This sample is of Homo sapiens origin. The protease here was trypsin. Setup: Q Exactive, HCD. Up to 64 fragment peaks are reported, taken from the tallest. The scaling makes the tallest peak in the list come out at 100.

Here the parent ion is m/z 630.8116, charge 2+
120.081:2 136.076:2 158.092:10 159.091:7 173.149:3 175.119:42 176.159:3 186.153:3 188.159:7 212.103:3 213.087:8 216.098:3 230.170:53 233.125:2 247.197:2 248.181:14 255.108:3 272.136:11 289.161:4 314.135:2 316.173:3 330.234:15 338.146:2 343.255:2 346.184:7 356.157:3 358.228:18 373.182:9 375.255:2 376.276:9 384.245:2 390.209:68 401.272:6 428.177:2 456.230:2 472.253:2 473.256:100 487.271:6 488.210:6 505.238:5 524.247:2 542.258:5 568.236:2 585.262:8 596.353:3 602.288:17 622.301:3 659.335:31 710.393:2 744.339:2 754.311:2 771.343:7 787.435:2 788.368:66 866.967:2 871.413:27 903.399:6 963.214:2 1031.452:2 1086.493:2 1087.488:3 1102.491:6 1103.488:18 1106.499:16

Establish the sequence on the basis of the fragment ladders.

Taking the precursor at m/z 630.8116 with its charge of 2+, we get a neutral mass of 1259.609 Da.

y series, read from the C-terminus, starting from water plus a proton (19.018):
y1 175.119: +156.101 = R
y2 289.161: +114.042 = N
y3 390.209: +101.048 = T
y4 505.238: +115.029 = D
y5 602.288: +97.050 = P
y6 788.368: +186.080 = W
y7 903.399: +115.031 = D
Whole peptide (MH+) minus the last y ion: 357.22 = Q with the terminal +229.16

The b ions, taken from the N-terminus, build up from a proton (1.007):
b1 358.228: +357.221 = Q with the terminal +229.16
b2 473.256: +115.028 = D
b3 659.335: +186.079 = W
b5 871.413: +212.078 = possibly D + P
From the last b ion up to MH+ less water: 371.19 = a gap that this step does not resolve

The matched peptide is [TMT6plex]-QDWPDTNR, calculated mass 1259.610 Da.

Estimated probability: 99%
Fragment annotation: 158.092 (y1-NH3+), 159.091 (Imm-W), 175.119 (y1+), 213.087 (int PD), 216.098 (int TN), 230.170 (cleaved tag), 272.136 (y2-NH3+), 289.161 (y2+), 314.135 (int PDT), 330.234 (a1+), 358.228 (b1+), 373.182 (y3-NH3+), 390.209 (y3+), 428.177 (int PDTN), 456.230 (b2-NH3+), 473.256 (b2+), 488.210 (y4-NH3+), 505.238 (y4+), 585.262 (y5-NH3+), 602.288 (y5+), 622.301 (precursor-NH3++), 659.335 (b3+), 771.343 (y6-NH3+), 788.368 (y6+), 871.413 (b5+), 903.399 (y7+)